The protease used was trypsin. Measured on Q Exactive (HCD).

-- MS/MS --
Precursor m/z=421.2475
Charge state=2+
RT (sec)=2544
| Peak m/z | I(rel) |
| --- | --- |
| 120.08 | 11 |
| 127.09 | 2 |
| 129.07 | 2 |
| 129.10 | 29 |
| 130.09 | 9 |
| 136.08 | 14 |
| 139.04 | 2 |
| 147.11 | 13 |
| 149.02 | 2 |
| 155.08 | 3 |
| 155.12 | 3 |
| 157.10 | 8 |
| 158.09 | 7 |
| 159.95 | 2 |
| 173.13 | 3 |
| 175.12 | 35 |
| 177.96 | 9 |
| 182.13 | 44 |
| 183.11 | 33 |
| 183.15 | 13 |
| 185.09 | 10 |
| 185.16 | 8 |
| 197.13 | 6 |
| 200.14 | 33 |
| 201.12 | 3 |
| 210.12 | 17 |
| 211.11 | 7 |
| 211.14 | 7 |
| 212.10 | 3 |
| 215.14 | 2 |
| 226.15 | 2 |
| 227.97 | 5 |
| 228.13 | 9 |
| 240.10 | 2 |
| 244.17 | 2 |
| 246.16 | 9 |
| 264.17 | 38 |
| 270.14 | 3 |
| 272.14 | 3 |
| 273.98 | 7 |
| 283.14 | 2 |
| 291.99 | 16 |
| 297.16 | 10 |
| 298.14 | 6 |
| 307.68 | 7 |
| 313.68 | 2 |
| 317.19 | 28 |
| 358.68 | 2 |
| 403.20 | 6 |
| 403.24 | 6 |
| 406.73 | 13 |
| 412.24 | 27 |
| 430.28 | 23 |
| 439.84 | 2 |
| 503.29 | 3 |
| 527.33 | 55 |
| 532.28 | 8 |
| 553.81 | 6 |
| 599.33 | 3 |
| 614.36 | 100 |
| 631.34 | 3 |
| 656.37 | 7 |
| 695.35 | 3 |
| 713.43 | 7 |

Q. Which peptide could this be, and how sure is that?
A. QVSPLAAR - confident, 99%

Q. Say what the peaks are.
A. [(175.12, "y1 +R"), (246.16, "y2 +A"), (317.19, "y3 +A"), (430.28, "y4 +L"), (527.33, "y5 +P"), (264.17, "y5++"), (614.36, "y6 +S"), (307.68, "y6++"), (713.43, "y7 +V"), (228.13, "b2 +QV"), (158.09, "y1-NH3"), (210.12, "b2-H2O"), (211.11, "b2-NH3"), (297.16, "b3-H2O"), (298.14, "b3-NH3"), (200.14, "a2"), (412.24, "p-H2O++"), (157.10, "int(SP-CO)"), (183.15, "int(PL-CO)"), (185.09, "int(SP)"), (211.14, "int(PL)")]

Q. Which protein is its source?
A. Translocator protein (TSPO, P30536), residues 128 to 135.

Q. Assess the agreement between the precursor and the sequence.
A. -1.5 ppm, based on a calculated m/z of 421.2482.

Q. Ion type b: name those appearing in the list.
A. b2.